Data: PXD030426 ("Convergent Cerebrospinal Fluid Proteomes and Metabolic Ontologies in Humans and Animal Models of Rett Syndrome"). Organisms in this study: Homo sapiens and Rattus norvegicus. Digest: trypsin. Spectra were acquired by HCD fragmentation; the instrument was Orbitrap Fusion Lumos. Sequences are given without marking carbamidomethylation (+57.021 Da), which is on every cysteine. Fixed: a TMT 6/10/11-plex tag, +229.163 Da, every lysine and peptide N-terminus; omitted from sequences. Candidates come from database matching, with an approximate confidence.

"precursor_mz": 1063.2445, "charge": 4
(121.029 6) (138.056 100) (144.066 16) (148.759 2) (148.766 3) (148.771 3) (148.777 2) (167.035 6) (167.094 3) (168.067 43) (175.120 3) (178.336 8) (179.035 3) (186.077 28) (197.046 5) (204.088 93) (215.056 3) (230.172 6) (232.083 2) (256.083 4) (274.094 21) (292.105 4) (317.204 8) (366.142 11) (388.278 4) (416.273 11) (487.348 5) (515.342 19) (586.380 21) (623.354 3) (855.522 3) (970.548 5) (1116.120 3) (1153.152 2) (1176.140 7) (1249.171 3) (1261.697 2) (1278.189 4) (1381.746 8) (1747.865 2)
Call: SVVAPATDGGLN(+2100.76)LTSTFLR selected as M+1
Match confidence: probable
Mods: an N-glycan of composition HexNAc5Hex4Fuc1NeuAc1 on N12 | Organism: Homo sapiens | Measured neutral mass: 4248.949 Da (M+1 peak)
Peak annotations:
mz,ion
138.06,oxonium HexNAc fragment
144.07,oxonium HexNAc fragment
168.07,oxonium HexNAc-2H2O
175.12,y1
186.08,oxonium HexNAc-H2O
204.09,oxonium HexNAc
230.17,cleaved tag
274.09,oxonium NeuAc-H2O
292.11,oxonium NeuAc
317.20,b1
366.14,oxonium HexHexNAc
388.28,a2
416.27,b2
487.35,a3
515.34,b3
586.38,b4
623.35,y5
855.52,b7
970.55,b8
1176.14,Y1^2
1249.17,Y1+Fuc^2